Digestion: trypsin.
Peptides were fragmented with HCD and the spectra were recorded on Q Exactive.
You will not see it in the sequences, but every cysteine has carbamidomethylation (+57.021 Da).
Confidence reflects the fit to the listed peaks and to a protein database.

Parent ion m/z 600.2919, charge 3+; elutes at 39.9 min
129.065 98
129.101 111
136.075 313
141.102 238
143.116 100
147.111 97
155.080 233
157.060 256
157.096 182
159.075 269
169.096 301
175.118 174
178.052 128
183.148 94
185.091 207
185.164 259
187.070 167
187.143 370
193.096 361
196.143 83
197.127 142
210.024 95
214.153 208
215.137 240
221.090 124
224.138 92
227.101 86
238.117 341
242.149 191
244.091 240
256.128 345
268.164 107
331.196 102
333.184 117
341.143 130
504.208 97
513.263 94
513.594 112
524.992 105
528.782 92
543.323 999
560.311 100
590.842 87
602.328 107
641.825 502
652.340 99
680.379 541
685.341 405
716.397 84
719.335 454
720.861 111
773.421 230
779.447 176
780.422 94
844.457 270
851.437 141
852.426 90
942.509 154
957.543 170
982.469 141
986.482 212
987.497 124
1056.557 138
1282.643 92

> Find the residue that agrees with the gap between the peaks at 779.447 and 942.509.
Measured gap 163.062 versus residue mass 163.063: a match to tyrosine (Y).

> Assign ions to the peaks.
136.075 imm Y, 157.060 b2-H2O, 175.118 y1, 238.117 SPA-H2O internal, 244.091 b3-H2O, 256.128 SPA internal, 333.184 y3, 341.143 b4-H2O, 504.208 PENY internal, 513.263 y14^3, 513.594 y14^3 iso1, 528.782 y9^2, 543.323 y5, 641.825 y11^2, 680.379 y6, 685.341 y12^2, 720.861 y13^2, 779.447 y7, 942.509 y8, 1056.557 y9, 1282.643 y11

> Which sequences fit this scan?
#1 SSSPASPENYVHPLTGR 99%